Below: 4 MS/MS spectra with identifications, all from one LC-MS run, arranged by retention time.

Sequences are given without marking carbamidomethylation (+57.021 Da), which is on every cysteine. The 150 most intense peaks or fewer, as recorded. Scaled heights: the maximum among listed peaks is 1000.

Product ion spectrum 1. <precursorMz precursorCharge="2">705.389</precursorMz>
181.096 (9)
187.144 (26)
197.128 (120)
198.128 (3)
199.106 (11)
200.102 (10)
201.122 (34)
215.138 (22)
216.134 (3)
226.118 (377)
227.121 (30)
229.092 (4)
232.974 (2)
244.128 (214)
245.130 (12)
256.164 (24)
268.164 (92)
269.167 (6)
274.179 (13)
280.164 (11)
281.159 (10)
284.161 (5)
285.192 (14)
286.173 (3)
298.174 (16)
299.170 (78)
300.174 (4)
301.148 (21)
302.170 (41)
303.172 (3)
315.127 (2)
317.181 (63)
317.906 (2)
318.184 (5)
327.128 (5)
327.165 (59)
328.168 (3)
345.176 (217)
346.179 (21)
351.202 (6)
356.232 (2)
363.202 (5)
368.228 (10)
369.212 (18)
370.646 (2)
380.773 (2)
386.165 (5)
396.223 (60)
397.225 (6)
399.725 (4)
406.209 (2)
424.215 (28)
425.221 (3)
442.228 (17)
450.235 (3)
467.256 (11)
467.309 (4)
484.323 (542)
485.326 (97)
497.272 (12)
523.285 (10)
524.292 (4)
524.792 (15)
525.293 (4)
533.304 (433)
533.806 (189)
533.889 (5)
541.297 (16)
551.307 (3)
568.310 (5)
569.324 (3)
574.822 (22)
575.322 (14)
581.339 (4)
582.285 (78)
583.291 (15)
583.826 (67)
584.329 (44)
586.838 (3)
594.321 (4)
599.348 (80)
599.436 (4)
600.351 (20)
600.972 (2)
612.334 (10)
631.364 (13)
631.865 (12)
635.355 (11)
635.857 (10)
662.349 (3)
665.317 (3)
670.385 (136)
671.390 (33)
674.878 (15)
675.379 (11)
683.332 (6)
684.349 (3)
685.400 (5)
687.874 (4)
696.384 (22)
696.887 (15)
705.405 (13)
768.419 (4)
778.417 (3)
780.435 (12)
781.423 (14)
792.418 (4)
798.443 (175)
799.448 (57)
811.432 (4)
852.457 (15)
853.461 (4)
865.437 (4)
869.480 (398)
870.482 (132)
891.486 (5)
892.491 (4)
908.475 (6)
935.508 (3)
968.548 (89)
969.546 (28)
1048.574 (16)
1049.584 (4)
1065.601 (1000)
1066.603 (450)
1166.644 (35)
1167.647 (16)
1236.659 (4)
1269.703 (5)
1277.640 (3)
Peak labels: y(4) at 484.323 | y(5) at 599.348 | y(6) at 670.385 | y(7) at 798.443 | y(7)^2+ at 399.725 | y(8) at 869.480 | y(9) at 968.548 | y(10) at 1065.601 | y(10)^2+ at 533.304 | y(11) at 1166.644 | y(11)^2+ at 583.826 | b(2) at 244.128 | b(3) at 345.176 | b(4) at 442.228 | b(5) at 541.297 | b(6) at 612.334 | b(8) at 811.432 | y(5)-H2O at 581.339 | y(7)-H2O at 780.435 | y(7)-NH3 at 781.423 | y(8)-NH3 at 852.457 | y(10)-NH3 at 1048.574 | y(10)-NH3^2+ at 524.792 | y(11)-H2O^2+ at 574.822 | y(12)-H2O^2+ at 631.364 | b(2)-H2O at 226.118 | b(3)-H2O at 327.165 | b(4)-H2O at 424.215 | b(5)-H2O at 523.285 | b(6)-H2O at 594.321 | a(2) at 216.134 | a(3) at 317.181 | prec-H2O^2+ at 696.384 | int. TP-H2O at 181.096 | int. LT-CO at 187.144 | int. PV at 197.128 | int. TP at 199.106 | int. AQ at 200.102 | int. LT at 215.138 | int. PVA at 268.164 | int. TPV-H2O at 280.164 | int. TPV at 298.174 | int. VAQ at 299.170 | int. QAD at 315.127 | int. TPVA at 369.212 | int. AQAD at 386.165 | int. PVAQ at 396.223 | int. PVAQA at 467.256 | int. PVAQAD at 582.285 | b(2)-H2O isotope at 227.121 | b(2) isotope at 245.130 | int. PVA isotope at 269.167 | int. VAQ isotope at 300.174 | a(3) isotope at 318.184 | b(3)-H2O isotope at 328.168 | b(3) isotope at 346.179 | int. PVAQ isotope at 397.225 | b(4)-H2O isotope at 425.221 | y(4) isotope at 485.326 | b(5)-H2O isotope at 524.292 | y(10)-NH3^2+ isotope at 525.293 | y(10)^2+ isotope at 533.806 | y(11)-H2O^2+ isotope at 575.322 | int. PVAQAD isotope at 583.291 | y(11)^2+ isotope at 584.329 | y(5) isotope at 600.351 | y(12)-H2O^2+ isotope at 631.865 | y(6) isotope at 671.390 | prec-H2O^2+ isotope at 696.887 | y(7) isotope at 799.448 | y(8)-NH3 isotope at 853.461 | y(8) isotope at 870.482 | y(9) isotope at 969.546 | y(10)-NH3 isotope at 1049.584 | y(10) isotope at 1066.603 | y(11) isotope at 1167.647
Match: [Carbamyl]-SLTPVAQADPLVR
Chance of being right: 99%
Runners-up: none in contention

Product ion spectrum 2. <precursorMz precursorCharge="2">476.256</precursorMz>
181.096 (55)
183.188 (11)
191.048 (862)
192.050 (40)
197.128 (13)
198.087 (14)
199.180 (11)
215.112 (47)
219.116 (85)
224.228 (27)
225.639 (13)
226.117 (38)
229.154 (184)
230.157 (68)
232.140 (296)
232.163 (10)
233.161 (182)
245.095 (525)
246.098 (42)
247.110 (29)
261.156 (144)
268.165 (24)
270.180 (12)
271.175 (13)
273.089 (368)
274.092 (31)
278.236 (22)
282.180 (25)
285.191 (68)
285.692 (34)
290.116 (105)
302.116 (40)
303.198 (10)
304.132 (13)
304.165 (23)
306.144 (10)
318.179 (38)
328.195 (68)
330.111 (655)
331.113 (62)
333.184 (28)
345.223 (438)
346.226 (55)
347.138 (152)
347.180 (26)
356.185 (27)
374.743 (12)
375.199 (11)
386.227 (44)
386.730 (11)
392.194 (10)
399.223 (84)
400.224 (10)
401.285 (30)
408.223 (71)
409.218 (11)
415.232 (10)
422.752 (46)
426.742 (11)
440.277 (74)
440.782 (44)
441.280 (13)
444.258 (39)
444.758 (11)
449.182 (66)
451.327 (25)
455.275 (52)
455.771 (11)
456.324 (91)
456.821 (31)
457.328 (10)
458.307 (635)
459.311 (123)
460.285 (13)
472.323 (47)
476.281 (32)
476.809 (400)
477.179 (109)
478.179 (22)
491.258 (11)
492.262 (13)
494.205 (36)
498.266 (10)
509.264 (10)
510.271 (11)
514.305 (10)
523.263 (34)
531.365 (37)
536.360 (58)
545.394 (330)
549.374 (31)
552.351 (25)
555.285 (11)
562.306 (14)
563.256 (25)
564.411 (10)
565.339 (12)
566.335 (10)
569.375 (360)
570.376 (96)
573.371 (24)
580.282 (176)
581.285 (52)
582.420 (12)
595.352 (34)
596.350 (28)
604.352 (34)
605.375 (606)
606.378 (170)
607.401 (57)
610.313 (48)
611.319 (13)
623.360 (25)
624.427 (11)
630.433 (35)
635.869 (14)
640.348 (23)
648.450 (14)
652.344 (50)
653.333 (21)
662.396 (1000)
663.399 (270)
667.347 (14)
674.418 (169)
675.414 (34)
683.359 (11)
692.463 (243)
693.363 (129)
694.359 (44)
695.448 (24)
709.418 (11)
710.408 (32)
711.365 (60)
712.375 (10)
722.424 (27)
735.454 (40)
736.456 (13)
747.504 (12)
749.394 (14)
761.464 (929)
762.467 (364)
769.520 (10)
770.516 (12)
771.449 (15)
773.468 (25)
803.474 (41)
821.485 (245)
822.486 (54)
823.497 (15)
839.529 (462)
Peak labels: y(2) at 232.140 | y(3) at 345.223 | y(4) at 458.307 | y(5) at 605.375 | y(6) at 662.396 | y(7) at 761.464 | b(1) at 191.048 | b(2) at 290.116 | b(3) at 347.138 | b(4) at 494.205 | y(2)-NH3 at 215.112 | y(3)-NH3 at 328.195 | b(2)-CH4SO at 226.117 | prec-CH4SO^2+ at 444.258 | int. VGF at 304.165 | int. GFI at 318.179 | b(1) isotope at 192.050 | y(3) isotope at 346.226 | prec-CH4SO^2+ isotope at 444.758 | y(4) isotope at 459.311 | y(5) isotope at 606.378 | y(6) isotope at 663.399 | y(7) isotope at 762.467
Match: [Carbamyl]-M[Oxidation]VGFIIGR
Chance of being right: 99%
Runners-up: none in contention

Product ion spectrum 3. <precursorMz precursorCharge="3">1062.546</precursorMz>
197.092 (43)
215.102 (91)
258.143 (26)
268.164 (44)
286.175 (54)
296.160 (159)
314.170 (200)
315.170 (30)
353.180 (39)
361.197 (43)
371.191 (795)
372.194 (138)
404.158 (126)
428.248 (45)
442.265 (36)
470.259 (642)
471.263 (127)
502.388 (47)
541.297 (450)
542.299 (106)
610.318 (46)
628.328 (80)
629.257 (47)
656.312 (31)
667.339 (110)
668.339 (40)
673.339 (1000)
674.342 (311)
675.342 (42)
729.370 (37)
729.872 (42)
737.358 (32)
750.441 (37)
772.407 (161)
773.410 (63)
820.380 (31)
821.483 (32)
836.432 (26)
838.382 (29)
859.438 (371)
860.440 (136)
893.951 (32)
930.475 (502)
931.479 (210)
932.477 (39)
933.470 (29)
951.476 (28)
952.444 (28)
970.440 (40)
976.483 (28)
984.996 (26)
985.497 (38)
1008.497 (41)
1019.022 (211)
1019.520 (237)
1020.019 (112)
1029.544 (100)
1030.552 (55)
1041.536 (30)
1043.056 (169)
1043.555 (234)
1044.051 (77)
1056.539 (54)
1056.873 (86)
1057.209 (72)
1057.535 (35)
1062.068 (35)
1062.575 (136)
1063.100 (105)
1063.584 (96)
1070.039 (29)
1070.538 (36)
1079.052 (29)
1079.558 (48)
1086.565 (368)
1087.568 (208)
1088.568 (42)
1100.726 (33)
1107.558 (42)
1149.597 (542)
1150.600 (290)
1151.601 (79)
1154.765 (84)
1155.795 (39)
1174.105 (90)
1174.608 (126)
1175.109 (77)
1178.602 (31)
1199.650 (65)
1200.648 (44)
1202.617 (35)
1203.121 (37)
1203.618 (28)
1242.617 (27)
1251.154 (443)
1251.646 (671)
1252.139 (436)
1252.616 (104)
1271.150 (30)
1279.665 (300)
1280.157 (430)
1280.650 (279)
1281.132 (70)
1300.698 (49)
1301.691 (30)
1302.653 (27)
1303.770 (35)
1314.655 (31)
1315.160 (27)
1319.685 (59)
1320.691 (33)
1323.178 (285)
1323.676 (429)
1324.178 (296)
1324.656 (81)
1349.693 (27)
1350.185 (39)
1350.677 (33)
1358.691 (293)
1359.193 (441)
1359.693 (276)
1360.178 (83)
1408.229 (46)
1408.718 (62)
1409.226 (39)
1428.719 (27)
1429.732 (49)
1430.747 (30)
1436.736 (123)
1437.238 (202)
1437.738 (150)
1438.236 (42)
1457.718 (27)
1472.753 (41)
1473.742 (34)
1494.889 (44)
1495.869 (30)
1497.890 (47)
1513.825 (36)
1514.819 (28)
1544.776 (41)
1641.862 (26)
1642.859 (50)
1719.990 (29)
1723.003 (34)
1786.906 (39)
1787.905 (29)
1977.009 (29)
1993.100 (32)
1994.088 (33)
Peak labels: y(2) at 361.197 | y(5) at 673.339 | y(6) at 772.407 | y(7) at 859.438 | y(8) at 930.475 | y(9) at 1029.544 | y(10) at 1086.565 | y(11) at 1199.650 | y(12) at 1300.698 | y(13) at 1429.732 | y(14) at 1544.776 | y(19)^2+ at 1019.022 | y(22)^2+ at 1174.105 | y(23)^2+ at 1202.617 | y(24)^2+ at 1251.154 | y(25)^2+ at 1279.665 | y(26)^2+ at 1323.178 | y(27)^2+ at 1358.691 | y(28)^2+ at 1408.229 | y(29)^2+ at 1436.736 | b(2) at 215.102 | b(3) at 314.170 | b(4) at 371.191 | b(5) at 470.259 | b(6) at 541.297 | b(7) at 628.328 | b(13) at 1149.597 | b(18) at 1641.862 | b(23)^2+ at 1079.052 | y(5)-NH3 at 656.312 | y(25)-NH3^2+ at 1271.150 | y(26)-NH3^2+ at 1314.655 | y(27)-H2O^2+ at 1349.693 | b(2)-H2O at 197.092 | b(3)-H2O at 296.160 | b(4)-H2O at 353.180 | b(7)-H2O at 610.318 | b(8)-H2O at 667.339 | b(21)-H2O^2+ at 984.996 | b(22)-H2O^2+ at 1041.536 | b(23)-H2O^2+ at 1070.039 | a(3) at 286.175 | a(5) at 442.265 | prec-H2O^3+ at 1056.539 | int. TVG at 258.143 | int. GPL at 268.164 | b(3) isotope at 315.170 | b(4) isotope at 372.194 | b(5) isotope at 471.263 | b(6) isotope at 542.299 | b(8)-H2O isotope at 668.339 | y(5) isotope at 674.342 | y(5) 2nd isotope at 675.342 | y(6) isotope at 773.410 | y(7) isotope at 860.440 | y(8) isotope at 931.479 | y(8) 2nd isotope at 932.477 | b(21)-H2O^2+ isotope at 985.497 | y(19)^2+ isotope at 1019.520 | y(19)^2+ 2nd isotope at 1020.019 | y(9) isotope at 1030.552 | prec-H2O^3+ isotope at 1056.873 | prec-H2O^3+ 2nd isotope at 1057.209 | prec-H2O^3+ 3rd isotope at 1057.535 | b(23)-H2O^2+ isotope at 1070.538 | b(23)^2+ isotope at 1079.558 | y(10) isotope at 1087.568 | y(10) 2nd isotope at 1088.568 | b(13) isotope at 1150.600 | b(13) 2nd isotope at 1151.601 | y(22)^2+ isotope at 1174.608 | y(22)^2+ 2nd isotope at 1175.109 | y(11) isotope at 1200.648 | y(23)^2+ isotope at 1203.121 | y(23)^2+ 2nd isotope at 1203.618 | y(24)^2+ isotope at 1251.646 | y(24)^2+ 2nd isotope at 1252.139 | y(25)^2+ isotope at 1280.157 | y(25)^2+ 2nd isotope at 1280.650 | y(12) isotope at 1301.691 | y(26)-NH3^2+ isotope at 1315.160 | y(26)^2+ isotope at 1323.676 | y(26)^2+ 2nd isotope at 1324.178 | y(27)-H2O^2+ isotope at 1350.185 | y(27)-H2O^2+ 2nd isotope at 1350.677 | y(27)^2+ isotope at 1359.193 | y(27)^2+ 2nd isotope at 1359.693 | y(28)^2+ isotope at 1408.718 | y(28)^2+ 2nd isotope at 1409.226 | y(13) isotope at 1430.747 | y(29)^2+ isotope at 1437.238 | y(29)^2+ 2nd isotope at 1437.738 | y(29)^2+ 3rd isotope at 1438.236 | b(18) isotope at 1642.859
Match: [Acetyl]-ATVGVASGPGPGRPGPLQDETLGVASVPSQWR
Chance of being right: 99%
Runners-up: none in contention

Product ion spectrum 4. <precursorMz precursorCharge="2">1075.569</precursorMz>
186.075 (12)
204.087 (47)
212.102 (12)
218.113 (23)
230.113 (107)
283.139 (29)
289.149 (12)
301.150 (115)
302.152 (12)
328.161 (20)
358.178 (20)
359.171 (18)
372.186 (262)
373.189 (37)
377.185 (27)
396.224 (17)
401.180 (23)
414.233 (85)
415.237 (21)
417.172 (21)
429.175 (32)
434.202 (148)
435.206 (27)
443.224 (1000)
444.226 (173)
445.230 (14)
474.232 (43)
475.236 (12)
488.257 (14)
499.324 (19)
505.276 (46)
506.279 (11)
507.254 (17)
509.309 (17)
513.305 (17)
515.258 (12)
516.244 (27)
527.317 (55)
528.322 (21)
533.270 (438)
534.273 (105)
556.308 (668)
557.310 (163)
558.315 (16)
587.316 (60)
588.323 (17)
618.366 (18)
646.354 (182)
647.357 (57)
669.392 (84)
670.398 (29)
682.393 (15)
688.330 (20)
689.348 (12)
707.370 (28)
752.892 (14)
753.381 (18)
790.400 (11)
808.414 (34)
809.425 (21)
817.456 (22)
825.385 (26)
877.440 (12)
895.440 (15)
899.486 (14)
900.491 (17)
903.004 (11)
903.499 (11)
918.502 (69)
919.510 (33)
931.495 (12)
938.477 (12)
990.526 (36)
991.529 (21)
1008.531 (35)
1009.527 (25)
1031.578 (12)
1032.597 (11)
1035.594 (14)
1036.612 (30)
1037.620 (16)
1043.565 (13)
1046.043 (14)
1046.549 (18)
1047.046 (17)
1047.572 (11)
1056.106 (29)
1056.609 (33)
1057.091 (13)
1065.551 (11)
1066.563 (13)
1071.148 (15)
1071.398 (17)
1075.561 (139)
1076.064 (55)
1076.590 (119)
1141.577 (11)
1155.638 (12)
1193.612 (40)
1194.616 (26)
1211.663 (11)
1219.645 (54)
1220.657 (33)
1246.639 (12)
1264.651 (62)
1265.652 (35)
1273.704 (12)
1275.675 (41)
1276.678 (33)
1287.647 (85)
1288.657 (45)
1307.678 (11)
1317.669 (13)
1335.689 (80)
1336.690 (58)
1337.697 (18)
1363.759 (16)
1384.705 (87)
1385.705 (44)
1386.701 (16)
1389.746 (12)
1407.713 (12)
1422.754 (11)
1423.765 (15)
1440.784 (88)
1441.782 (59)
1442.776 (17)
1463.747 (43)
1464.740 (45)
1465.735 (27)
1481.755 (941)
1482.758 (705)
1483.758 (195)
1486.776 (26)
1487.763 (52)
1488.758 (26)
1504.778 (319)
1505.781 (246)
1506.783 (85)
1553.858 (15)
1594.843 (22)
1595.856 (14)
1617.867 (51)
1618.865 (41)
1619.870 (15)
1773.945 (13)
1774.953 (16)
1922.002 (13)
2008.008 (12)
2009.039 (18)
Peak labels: y(2) at 218.113 | y(3) at 289.149 | y(5) at 474.232 | y(6) at 587.316 | y(14) at 1287.647 | y(15) at 1384.705 | y(16) at 1481.755 | y(17) at 1594.843 | b(3) at 301.150 | b(4) at 372.186 | b(5) at 443.224 | b(6) at 556.308 | b(7) at 669.392 | y(16)-H2O at 1463.747 | y(16)-NH3 at 1464.740 | b(3)-H2O at 283.139 | prec-H2O^2+ at 1066.563 | int. PGG at 212.102 | int. TGA at 230.113 | int. GQAA at 328.161 | int. PPPGGT at 507.254 | b(3) isotope at 302.152 | b(4) isotope at 373.189 | b(5) isotope at 444.226 | b(5) 2nd isotope at 445.230 | y(5) isotope at 475.236 | b(6) isotope at 557.310 | b(6) 2nd isotope at 558.315 | y(6) isotope at 588.323 | b(7) isotope at 670.398 | y(14) isotope at 1288.657 | y(15) isotope at 1385.705 | y(15) 2nd isotope at 1386.701 | y(16)-NH3 isotope at 1465.735 | y(16) isotope at 1482.758 | y(16) 2nd isotope at 1483.758 | y(17) isotope at 1595.856
Match: [Carbamyl]-VTGAALIPPPGGTSLTSLGQAAQ
Chance of being right: 99%
Runners-up: none in contention

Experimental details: Organism(s): Homo sapiens. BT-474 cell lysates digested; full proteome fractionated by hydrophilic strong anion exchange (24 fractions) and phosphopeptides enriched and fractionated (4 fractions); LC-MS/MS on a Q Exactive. Note that fragmentation was by HCD.